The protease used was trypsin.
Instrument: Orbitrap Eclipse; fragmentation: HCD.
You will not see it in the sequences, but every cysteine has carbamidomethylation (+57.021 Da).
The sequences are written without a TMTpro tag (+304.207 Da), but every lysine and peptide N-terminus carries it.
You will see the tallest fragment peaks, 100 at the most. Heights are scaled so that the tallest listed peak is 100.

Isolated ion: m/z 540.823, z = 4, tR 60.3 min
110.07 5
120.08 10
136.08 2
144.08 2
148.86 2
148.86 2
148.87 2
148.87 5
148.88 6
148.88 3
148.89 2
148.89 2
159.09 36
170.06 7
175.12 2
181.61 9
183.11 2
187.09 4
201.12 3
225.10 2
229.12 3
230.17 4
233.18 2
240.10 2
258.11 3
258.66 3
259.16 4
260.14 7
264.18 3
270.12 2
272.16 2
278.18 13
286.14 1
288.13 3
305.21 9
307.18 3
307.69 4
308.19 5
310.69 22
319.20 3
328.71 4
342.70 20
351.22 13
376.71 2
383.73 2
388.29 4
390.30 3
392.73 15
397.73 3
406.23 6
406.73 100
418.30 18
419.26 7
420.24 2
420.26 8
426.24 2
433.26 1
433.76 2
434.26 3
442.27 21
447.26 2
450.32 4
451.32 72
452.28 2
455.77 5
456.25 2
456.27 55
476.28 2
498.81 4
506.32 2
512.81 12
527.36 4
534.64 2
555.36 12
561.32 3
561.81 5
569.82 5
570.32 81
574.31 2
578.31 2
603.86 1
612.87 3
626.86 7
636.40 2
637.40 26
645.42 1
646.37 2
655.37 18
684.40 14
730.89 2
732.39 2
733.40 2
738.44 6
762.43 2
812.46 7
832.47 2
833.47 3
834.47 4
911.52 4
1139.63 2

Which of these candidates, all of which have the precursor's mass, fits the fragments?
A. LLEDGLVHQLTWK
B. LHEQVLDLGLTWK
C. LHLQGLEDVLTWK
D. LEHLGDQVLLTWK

The answer is LHEQVLDLGLTWK, option B.

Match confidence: 0.99
Annotation: 451.32 = y1, 637.40 = y2, 319.20 = y2++, 738.44 = y3, 418.30 = b1, 555.36 = b2, 278.18 = b2++, 684.40 = b3, 342.70 = b3++, 812.46 = b4, 406.73 = b4++, 911.52 = b5, 456.27 = b5++, 512.81 = b6++, 1139.63 = b7, 570.32 = b7++, 626.86 = b8++, 655.37 = b9++, 762.43 = b11++, 310.69 = y2-NH3++, 397.73 = b4-H2O++, 447.26 = b5-H2O++, 561.32 = b7-H2O++, 561.81 = b7-NH3++, 646.37 = b9-H2O++, 390.30 = a1, 527.36 = a2, 201.12 = int. LD-CO, 229.12 = int. LD, 240.10 = int. EQ-H2O, 258.11 = int. EQ, 260.14 = int. TW-CO, 270.12 = int. TW-H2O, 272.16 = int. GLT, 286.14 = int. DLG, 288.13 = int. TW, 456.25 = int. QVLD, 110.07 = Imm-H, 159.09 = Imm-W, 305.21 = intact tag